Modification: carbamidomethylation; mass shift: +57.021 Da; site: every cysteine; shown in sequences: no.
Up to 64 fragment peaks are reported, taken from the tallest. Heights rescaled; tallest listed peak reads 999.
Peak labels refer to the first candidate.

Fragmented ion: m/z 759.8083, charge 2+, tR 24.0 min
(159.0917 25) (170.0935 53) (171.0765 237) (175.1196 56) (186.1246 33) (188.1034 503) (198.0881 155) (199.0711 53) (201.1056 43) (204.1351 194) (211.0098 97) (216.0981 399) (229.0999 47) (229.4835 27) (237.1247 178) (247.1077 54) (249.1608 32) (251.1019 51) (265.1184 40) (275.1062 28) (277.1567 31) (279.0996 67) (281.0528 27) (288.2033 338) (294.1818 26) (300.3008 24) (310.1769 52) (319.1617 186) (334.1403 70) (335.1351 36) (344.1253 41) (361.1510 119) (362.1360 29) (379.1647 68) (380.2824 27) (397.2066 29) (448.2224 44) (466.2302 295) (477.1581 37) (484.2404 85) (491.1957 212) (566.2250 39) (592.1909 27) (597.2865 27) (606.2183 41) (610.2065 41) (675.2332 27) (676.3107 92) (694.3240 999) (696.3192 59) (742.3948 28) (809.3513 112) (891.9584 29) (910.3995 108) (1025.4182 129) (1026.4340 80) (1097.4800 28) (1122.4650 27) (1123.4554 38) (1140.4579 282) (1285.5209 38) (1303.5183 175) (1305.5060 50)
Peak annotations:
  204.1351 y(2)
  319.1617 y(3)
  466.2302 y(4)
  694.3240 y(6)
  809.3513 y(7)
  910.3995 y(8)
  1025.4182 y(9)
  1140.4579 y(10)
  1303.5183 y(11)
  216.0981 b(2)
  379.1647 b(3)
  186.1246 y(2)-18
  448.2224 y(4)-18
  676.3107 y(6)-18
  198.0881 b(2)-18
  199.0711 b(2)-17
  361.1510 b(3)-18
  362.1360 b(3)-17
  477.1581 b(4)-17
  592.1909 b(5)-17
  188.1034 a(2)
  201.1056 internal PM-28
  229.0999 internal PM
  237.1247 internal TY-28
  247.1077 internal TY-18
  251.1019 internal YD-28
  265.1184 internal TY
  279.0996 internal YD
  344.1253 internal DPM
  491.1957 internal DPMF
Matches:
  NTYDDTDPMFDGK, probability 99%
Calculated monoisotopic mass: 1517.5980 Da
Matched intensity: 72%
Observed mass: 1517.602 Da
Residues the ladder does not order: N1-T2, P8-M9, G12-K13

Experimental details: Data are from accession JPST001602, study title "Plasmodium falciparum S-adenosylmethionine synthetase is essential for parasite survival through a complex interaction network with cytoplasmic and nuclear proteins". The study characterises S-adenosylmethionine synthetase (PfSAMS) of Plasmodium falciparum with a conditional knockdown and proximity-dependent biotin identification (BioID). Parasite lines expressing PfSAMS fused to GFP-BirA were biotin-labelled, and biotinylated proteins from schizonts or gametocytes were enriched on streptavidin and compared with controls to define the PfSAMS interaction network. Biotin labelling (50 µM); streptavidin bead enrichment; SP3 tryptic digestion; nanoLC on HSS-T3 C18 with a 40-min gradient; Orbitrap Exploris 480 positive-mode DDA Top10; label-free quantification in MaxQuant; three technical replicates. Sample conditions: organism: Plasmodium falciparum; strain: NF54; extract: streptavidin pull-down of biotinylated proteins; method: nanoLC-MS/MS Orbitrap Exploris 480 DDA positive mode. Enzyme: trypsin. Fragmentation | HCD.